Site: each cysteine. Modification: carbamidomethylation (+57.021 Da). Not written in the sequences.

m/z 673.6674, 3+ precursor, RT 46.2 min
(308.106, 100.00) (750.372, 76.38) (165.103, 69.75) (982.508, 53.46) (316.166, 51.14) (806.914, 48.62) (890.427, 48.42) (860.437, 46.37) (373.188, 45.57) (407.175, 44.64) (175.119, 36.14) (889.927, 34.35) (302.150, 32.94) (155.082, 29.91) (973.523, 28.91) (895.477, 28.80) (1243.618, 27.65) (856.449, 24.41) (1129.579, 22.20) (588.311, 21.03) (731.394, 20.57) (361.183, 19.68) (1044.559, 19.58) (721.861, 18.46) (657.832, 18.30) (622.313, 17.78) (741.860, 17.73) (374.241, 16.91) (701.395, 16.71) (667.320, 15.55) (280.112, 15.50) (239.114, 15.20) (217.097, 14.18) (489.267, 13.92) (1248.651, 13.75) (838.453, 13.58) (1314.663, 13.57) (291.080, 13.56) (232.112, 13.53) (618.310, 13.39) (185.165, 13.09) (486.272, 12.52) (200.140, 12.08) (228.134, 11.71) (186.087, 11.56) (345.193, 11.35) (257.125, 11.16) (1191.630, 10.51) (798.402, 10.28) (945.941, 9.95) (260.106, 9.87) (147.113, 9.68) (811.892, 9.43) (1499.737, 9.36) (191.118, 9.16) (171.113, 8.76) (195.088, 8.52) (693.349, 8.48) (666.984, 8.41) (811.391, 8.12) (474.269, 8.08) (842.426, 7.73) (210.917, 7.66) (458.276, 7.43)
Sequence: FCVIGGAANFSGHLNIADR - firm
Mods: only the fixed ones
Molecular formula: C88H135N27O26S
Monoisotopic mass: 2017.9792 Da
Matched intensity: 57%
Bond coverage: 16 of 18
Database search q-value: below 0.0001
Protein: UDP-3-O-acylglucosamine N-acyltransferase (lpxD, Q0KA26)
Location: 277-295
Organism: Cupriavidus necator
Observed mass: 2017.980 Da
Ions assigned: y1 +R 175.119, y3 +AD 361.183, y4 +I 474.269, y5 +N 588.311, y6 +L 701.395, y7 +H 838.453, y8 +G 895.477, y9 +S 982.508, y10 +F 1129.579, y11 +N 1243.618, y11 2+ 622.313, y12 +A 1314.663, y12 2+ 657.832, y13 2+ +A 693.349, y14 2+ +G 721.861, y15 +G 1499.737, y15 2+ 750.372, y16 2+ +I 806.914, y17 2+ +V 856.449, b2 +FC 308.106, b3 +V 407.175, b9 890.427, y15-NH3 2+ 741.860, y16-NH3 2+ 798.402, a2 280.112, IG internal 171.113, AN internal 186.087, GH internal 195.088, LN-CO internal 200.140, LN internal 228.134, CV-CO internal 232.112, AAN internal 257.125, CV internal 260.106

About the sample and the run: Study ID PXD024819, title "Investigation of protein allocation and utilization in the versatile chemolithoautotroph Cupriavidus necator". The sample analysed here came from Cupriavidus necator H16. Conditions of this sample: strain: H16 (DSM 428); genome: GCA_000009285.2; material: whole cells; setting: chemostat steady state; medium: minimal medium, ammonium limitation (fructose carbon source); dilution rate: 0.25 per hour. Peptides were produced with trypsin as the protease. The measurements used Q Exactive HF as the mass spectrometer and HCD for fragmentation.